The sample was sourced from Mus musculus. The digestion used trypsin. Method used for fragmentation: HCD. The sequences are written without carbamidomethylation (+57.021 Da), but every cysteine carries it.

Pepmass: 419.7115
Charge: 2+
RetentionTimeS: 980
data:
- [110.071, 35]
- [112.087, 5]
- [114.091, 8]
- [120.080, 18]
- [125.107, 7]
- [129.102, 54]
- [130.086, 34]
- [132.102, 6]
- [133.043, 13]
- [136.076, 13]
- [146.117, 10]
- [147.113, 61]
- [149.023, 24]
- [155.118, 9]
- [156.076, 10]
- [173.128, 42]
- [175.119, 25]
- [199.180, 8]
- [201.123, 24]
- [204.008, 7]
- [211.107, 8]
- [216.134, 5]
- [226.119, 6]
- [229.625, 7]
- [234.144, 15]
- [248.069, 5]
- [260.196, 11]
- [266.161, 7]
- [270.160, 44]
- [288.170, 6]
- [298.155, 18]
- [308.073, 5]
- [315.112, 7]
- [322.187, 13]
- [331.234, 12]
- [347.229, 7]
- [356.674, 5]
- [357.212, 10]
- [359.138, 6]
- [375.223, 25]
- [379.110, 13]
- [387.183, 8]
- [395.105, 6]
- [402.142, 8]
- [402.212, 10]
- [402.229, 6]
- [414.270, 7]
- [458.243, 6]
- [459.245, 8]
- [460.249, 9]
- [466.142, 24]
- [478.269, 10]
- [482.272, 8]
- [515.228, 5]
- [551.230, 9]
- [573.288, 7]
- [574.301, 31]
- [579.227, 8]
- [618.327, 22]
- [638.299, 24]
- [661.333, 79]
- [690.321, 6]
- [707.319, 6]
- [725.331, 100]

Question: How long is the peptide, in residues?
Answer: The peptide is 7 residues long.

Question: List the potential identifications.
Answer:
  LSCM[+15.9949]AIK	85%
  LSCM[+15.9949]LAK	10%

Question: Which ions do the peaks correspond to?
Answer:
mz,ion
129.10,y1-H2O
130.09,y1-NH3
133.04,immonium C(cam)
147.11,y1
173.13,a2
201.12,b2
260.20,y2
331.23,y3
379.11,int CM[+15.9949]A
395.11,int SCM[+15.9949]
414.27,y4-CH4SO
466.14,int SCM[+15.9949]A
478.27,y4
515.23,b5-CH4SO
551.23,a5
574.30,y5-CH4SO
579.23,b5
638.30,y5
661.33,y6-CH4SO
707.32,y6-H2O
725.33,y6

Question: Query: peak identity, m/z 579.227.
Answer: The signal at m/z 579.227 corresponds to b5, namely the first 5 residues (LSCMA), charge 1+.

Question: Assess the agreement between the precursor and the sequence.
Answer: The theoretical m/z is 419.7117, which gives an error of -0.5 ppm.

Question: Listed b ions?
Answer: b2 and b5.